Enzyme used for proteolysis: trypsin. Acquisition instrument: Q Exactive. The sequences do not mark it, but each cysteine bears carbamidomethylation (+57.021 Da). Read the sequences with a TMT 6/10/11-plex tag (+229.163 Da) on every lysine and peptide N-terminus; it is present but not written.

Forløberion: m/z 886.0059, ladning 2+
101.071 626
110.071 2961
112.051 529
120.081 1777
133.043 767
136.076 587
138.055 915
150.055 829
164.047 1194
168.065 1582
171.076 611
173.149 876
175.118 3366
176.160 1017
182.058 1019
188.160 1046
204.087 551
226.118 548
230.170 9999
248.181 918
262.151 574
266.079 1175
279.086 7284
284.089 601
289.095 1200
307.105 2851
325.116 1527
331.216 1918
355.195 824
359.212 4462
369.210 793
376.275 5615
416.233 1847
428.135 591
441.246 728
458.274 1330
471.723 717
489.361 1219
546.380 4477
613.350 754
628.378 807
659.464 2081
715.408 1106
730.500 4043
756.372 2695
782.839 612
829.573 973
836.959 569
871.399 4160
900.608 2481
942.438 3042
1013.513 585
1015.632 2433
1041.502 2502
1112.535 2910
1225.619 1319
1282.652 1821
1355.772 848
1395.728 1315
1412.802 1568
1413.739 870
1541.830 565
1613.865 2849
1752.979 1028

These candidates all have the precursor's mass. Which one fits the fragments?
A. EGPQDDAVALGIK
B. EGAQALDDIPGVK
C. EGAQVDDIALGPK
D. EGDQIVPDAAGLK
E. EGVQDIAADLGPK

Answer: A
Count of matched b and y ions: 20 for A, 6 for B, 6 for C, 10 for D and 6 for E.

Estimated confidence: 0.99
Identified fragments:
230.170: whole tag
376.275: y1
546.380: y3
359.212: b1
871.399: b6
730.500: y5
942.438: b7
1112.535: b9
756.372: b5
1041.502: b8
900.608: y7
1015.632: y8
659.464: y4
331.216: a1
416.233: b2
1282.652: b11
1412.802: y12
1225.619: b10
1395.728: b12
489.361: y2
829.573: y6
1355.772: y11
101.071: imm. Q
1013.513: a8
226.118: int. PQ